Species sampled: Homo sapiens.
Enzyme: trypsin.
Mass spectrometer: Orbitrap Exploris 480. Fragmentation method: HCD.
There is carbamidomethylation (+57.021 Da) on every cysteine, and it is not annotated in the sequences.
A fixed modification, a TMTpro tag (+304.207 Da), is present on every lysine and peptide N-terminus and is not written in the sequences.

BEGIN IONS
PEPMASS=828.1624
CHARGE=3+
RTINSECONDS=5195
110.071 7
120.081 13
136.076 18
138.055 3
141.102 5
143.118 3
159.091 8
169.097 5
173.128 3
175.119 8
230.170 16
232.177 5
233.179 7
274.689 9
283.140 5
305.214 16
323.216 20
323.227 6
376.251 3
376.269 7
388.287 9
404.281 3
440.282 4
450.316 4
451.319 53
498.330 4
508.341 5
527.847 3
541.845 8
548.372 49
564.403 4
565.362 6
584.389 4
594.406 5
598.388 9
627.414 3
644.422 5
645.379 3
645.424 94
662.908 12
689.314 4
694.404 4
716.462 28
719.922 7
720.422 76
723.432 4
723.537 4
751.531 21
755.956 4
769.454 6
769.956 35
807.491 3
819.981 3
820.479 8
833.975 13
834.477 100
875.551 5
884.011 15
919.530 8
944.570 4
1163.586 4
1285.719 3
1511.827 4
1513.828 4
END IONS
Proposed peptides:
1) KPFSIEEVEVAPPK (confidence 99%)
Modified residues: only the fixed ones
Calculated monoisotopic mass: 2481.4664 Da
Precursor error: -0.4 ppm
Matched intensity: 65%
Backbone bonds with an ion: 7 of 13
Observed mass: 2481.465 Da
Peak assignments:
834.477  b9^2
645.424  y3
720.422  b7^2
451.319  y1
548.372  y2
769.956  b8^2
716.462  y4
323.216  y3^2
305.214  whole tag
884.011  b10^2
120.081  immonium F
274.689  y2^2
919.530  b11^2
141.102  int AP-CO
169.097  int AP
944.570  y6
627.414  y3-H2O